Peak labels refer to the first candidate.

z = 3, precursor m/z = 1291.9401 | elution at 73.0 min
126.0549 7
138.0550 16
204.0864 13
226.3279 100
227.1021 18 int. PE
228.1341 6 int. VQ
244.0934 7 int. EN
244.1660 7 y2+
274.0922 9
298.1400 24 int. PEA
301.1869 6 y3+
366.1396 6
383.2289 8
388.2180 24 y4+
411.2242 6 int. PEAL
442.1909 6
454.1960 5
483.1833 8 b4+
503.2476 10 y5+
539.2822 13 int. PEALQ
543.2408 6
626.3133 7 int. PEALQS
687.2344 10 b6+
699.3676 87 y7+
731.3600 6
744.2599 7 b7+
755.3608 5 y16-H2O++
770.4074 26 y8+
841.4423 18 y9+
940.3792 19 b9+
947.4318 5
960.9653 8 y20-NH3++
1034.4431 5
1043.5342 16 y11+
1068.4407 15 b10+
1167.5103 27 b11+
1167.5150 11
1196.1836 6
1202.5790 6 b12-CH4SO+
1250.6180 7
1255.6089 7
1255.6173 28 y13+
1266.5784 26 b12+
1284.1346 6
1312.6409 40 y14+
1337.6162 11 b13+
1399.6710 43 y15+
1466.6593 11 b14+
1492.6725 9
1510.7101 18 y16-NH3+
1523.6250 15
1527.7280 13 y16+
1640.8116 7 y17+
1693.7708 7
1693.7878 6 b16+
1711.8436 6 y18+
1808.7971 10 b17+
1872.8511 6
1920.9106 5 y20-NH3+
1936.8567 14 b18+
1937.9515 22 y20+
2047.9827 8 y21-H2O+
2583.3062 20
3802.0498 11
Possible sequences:
#1 HSEEGM[Oxidation]GPVQVVAENLDQPEALQSGPDTTAAPVDSGPK, 99%
Modified residues: oxidation on M6
Monoisotopic mass: 3872.8011 Da
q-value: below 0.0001
Protein's organism: Rattus norvegicus
Observed mass: 3872.798 Da
Order taken from the database: H1-E4, G5-M6, P8-V9, N15-L16, P19-E20, P26-D27, P32-V33, P37-K38

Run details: The origin of the sample is Rattus norvegicus. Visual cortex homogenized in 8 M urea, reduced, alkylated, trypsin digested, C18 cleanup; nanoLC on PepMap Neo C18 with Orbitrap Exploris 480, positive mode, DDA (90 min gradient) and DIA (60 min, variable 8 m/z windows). Sample details: strain: Brown Norway; material: visual cortex. Protein digestion was performed with trypsin. MS/MS acquired on Orbitrap Exploris 480.